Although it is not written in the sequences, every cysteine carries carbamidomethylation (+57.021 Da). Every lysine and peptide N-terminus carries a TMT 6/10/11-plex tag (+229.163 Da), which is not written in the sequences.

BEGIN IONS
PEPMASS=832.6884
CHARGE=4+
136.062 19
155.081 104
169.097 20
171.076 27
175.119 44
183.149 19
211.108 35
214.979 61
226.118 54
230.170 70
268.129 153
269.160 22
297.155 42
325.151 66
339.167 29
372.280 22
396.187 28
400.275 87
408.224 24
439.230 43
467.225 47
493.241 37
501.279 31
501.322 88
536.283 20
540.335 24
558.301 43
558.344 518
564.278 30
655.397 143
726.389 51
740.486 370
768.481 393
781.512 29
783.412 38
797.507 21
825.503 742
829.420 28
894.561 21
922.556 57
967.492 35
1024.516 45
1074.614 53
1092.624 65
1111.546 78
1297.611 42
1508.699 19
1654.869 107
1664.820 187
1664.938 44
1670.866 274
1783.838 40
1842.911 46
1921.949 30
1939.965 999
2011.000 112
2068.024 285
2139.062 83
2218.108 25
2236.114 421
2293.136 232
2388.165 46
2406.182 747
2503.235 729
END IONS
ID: GLTGPIGPP[+15.9949]GPAGAP[+15.9949]GDKGESGPSGPAGPTGAR
Confidence: 75%
Next best: something else - 25%
Precursor neutral mass: 3326.724 Da
Assigned peaks: [(1939.965, "y19"), (2406.182, "y25"), (825.503, "b7"), (2503.235, "y26"), (558.344, "b4"), (2236.114, "y23"), (768.481, "b6"), (740.486, "a6"), (2068.024, "y21"), (2293.136, "y24"), (268.129, "internal GPP[+15.9949]"), (655.397, "b5"), (2011.000, "y20"), (1654.869, "y16"), (155.081, "internal GP"), (501.322, "b3"), (400.275, "b2"), (2139.062, "y22"), (1111.546, "y13"), (230.170, "whole tag"), (325.151, "internal GPP[+15.9949]G"), (1092.624, "b10"), (922.556, "b8"), (226.118, "internal GPA"), (1074.614, "b10-H2O"), (726.389, "y8"), (467.225, "internal P[+15.9949]GPAGA"), (2388.165, "y25-H2O"), (1024.516, "y12"), (175.119, "y1"), (558.301, "y6"), (297.155, "internal PAGA"), (1297.611, "y15"), (783.412, "y9"), (493.241, "internal PP[+15.9949]GPAG"), (967.492, "y11"), (211.108, "internal PP[+15.9949]"), (501.279, "y5"), (1921.949, "y19-H2O"), (339.167, "internal P[+15.9949]GPA"), (396.187, "internal P[+15.9949]GPAG"), (829.420, "internal P[+15.9949]GDKGE"), (171.076, "internal P[+15.9949]G"), (2218.108, "y23-H2O"), (540.335, "b4-H2O"), (372.280, "a2"), (894.561, "a8"), (797.507, "a7"), (169.097, "internal PA")]

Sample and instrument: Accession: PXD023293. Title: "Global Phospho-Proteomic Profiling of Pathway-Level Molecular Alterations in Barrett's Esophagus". organism=Homo sapiens. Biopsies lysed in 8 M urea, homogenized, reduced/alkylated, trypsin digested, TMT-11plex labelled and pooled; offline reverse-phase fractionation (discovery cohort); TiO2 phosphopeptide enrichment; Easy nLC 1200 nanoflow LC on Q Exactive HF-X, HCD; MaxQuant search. Sample conditions: material: esophageal biopsy; multiplexed: Barrett's esophagus, paired adjacent normal and non-Barrett's control biopsies. Protein digestion was performed with trypsin. The instrument in this experiment was Q Exactive HF-X. Fragment peaks have been charge-reduced to 1+ wherever their charge could be determined.